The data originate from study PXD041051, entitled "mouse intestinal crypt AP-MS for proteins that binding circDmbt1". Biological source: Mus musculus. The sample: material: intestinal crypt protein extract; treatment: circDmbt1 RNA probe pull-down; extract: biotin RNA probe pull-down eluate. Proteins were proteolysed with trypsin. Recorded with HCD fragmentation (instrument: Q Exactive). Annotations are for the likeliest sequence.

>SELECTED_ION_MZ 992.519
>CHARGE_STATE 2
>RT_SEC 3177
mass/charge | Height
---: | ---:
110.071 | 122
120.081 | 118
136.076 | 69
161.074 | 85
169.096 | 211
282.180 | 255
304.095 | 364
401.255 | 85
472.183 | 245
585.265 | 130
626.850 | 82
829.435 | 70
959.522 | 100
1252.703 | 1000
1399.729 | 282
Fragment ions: imm(F) (120.081), a1 (161.074), int(PA) (169.096), int(PAL) (282.180), b2 (304.095), b4 (472.183), b5 (585.265), y12^2+ (626.850), y9 (959.522), y12 (1252.703)
Rank 1: [Carbamidomethyl]-MDPALFPPVPLFSGVPSR (confidence 40%)
Neutral mass: 1983.023 Da